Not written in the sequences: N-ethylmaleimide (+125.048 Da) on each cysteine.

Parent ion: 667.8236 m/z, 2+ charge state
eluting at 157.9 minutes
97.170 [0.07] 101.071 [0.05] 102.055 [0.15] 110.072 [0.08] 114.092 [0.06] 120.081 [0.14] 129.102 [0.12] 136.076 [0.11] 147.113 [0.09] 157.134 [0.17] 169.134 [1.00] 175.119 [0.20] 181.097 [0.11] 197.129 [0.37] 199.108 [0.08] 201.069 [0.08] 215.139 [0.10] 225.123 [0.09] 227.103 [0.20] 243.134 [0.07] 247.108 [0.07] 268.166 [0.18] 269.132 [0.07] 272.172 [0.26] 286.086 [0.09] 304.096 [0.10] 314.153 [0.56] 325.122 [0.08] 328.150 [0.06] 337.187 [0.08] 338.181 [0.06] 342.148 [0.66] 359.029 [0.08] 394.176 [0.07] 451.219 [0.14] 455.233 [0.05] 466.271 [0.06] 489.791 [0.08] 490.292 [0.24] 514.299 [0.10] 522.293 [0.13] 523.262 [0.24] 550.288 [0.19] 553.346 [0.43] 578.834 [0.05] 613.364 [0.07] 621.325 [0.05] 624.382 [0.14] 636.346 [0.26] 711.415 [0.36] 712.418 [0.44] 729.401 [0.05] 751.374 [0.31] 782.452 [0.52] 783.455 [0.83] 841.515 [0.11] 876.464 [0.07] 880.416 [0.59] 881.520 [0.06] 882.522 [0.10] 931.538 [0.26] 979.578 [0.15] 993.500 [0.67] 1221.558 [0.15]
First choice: LCIEDLGQYR (firm)
PTMs: only the fixed ones
Chemical formula: C58H91N15O19S
Monoisotopic mass: 1333.6336 Da
Mass error: -0.7 ppm
Bond coverage: 8 of 9
Precursor neutral mass: 1333.633 Da
Stretches of unproven order: G7-Q8
Matched peaks: 993.500 y8+ | 342.148 b2+ | 880.416 y7+ | 314.153 a2+ | 751.374 y6+ | 636.346 y5+ | 523.262 y4+ | 175.119 y1+ | 102.055 immonium E | 1221.558 y9+ | 136.076 immonium Y | 338.181 y2+ | 455.233 b3+ | 101.071 immonium Q

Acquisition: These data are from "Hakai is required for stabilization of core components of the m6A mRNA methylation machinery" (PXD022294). Sample source (organism): Drosophila melanogaster. Sample details: strain: S2R+; material: cells; genotype: control knockdown (lacZ dsRNA). Proteins were subjected to digestion with trypsin. Instrument: Q Exactive Plus (fragmentation by HCD).